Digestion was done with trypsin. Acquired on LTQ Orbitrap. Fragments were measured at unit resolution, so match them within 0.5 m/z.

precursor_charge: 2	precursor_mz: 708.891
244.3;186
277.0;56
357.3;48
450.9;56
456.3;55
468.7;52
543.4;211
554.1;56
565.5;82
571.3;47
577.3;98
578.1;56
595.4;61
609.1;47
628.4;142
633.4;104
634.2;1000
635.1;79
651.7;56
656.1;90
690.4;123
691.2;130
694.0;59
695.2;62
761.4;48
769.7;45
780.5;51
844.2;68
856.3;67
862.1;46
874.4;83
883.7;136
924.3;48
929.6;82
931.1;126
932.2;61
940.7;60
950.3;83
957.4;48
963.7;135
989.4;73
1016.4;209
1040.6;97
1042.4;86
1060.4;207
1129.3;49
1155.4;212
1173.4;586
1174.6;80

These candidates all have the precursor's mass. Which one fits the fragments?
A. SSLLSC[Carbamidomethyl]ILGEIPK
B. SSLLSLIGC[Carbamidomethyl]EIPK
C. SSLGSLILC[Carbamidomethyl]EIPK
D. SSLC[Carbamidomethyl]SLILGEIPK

A

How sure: 99%
Fragment matches: y2 (244.3), y3 (357.3), y5 (543.4), y6 (656.1), y8 (929.6), y9 (1016.4), y10++ (565.5), b7 (761.4), b8 (874.4), b10 (1060.4), b11 (1173.4), b8-H2O (856.3), b10-H2O (1042.4), b11-H2O (1155.4), b11 isotope (1174.6)